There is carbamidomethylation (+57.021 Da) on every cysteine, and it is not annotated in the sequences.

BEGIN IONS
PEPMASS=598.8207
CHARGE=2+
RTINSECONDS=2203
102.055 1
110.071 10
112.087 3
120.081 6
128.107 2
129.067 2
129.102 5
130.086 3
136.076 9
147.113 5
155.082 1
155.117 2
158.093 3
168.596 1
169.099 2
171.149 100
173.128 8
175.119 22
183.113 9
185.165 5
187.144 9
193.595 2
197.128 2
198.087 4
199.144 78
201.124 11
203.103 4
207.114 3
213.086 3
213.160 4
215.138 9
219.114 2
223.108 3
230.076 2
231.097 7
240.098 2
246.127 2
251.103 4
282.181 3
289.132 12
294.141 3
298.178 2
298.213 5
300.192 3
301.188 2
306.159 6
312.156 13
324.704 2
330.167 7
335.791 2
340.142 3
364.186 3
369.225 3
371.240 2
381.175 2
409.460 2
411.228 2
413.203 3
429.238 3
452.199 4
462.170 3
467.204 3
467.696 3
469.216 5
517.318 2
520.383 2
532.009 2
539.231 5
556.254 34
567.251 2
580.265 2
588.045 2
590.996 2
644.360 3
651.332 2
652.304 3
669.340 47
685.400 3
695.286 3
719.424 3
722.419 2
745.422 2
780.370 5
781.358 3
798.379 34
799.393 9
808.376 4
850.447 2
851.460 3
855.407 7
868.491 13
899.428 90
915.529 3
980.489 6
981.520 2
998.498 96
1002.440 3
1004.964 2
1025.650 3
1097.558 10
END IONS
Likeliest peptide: VVVTEISYMR
Probability correct: 0.99
Other contenders: -
PTMs: none
Monoisotopic mass: 1195.6271 Da
Intensity explained: 75%
Bonds covered: 8 of 9
Observed mass: 1195.627 Da
Residues the ladder does not order: S7-Y8
Matched peaks:
imm(E)	102.055
imm(R-NH3)	112.087
imm(Y)	136.076
y1-NH3	158.093
a2	171.149
int(VT-CO)	173.128
y1	175.119
int(VT-H2O)	183.113
b2	199.144
int(VT)	201.124
int(TE-CO)	203.103
int(TE-H2O)	213.086
int(SY-CO)	223.108
int(TE)	231.097
int(SY)	251.103
int(VVT-H2O)	282.181
y2-NH3	289.132
b3	298.213
int(VVT)	300.192
y2	306.159
int(VTE-H2O)	312.156
int(VTE)	330.167
int(ISY)	364.186
y3-NH3	452.199
y4-NH3	539.231
y4	556.254
y5-H2O	651.332
y5	669.340
y6-H2O	780.370
y6-NH3	781.358
y6	798.379
y7	899.428
y8-H2O	980.489
y8	998.498
y9	1097.558

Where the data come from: Experimental condition: run type: standard. Peptide fragmentation: HCD. Origin: chemical peptide synthesis.